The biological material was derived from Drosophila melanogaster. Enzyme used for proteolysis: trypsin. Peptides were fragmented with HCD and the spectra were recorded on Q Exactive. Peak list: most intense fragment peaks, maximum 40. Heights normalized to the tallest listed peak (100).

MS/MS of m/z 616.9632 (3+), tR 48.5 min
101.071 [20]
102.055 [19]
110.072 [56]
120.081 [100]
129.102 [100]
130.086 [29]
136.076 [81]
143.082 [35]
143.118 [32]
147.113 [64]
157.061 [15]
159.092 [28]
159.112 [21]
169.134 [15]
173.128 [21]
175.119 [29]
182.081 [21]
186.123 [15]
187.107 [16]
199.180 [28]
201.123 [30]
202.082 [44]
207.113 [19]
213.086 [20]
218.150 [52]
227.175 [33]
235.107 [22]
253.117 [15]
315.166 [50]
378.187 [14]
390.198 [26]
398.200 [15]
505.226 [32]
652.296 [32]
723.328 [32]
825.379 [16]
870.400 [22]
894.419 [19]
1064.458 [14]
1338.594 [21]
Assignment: IPDGKPENQFAFN(+0.98)GDAK
Certainty: high
Modified residues: deamidation on N13; Molecular formula: C82H121N21O28; Calculated mass: 1847.8690 Da; Bond coverage: 8 of 16; Neutral mass: 1847.868 Da; Residues whose order the peaks leave open: I1-K5, P6-Q9, G14-D15
Identified fragments:
ion	m/z
imm Q	101.071
imm E	102.055
imm F	120.081
y1-H2O	129.102
y1-NH3	130.086
y1	147.113
y2-NH3	201.123
y2	218.150
y5++	253.117
y3-H2O	315.166
y4	390.198
internal PDGK	398.200
y5	505.226
y6	652.296
y7	723.328
y8	870.400
y12	1338.594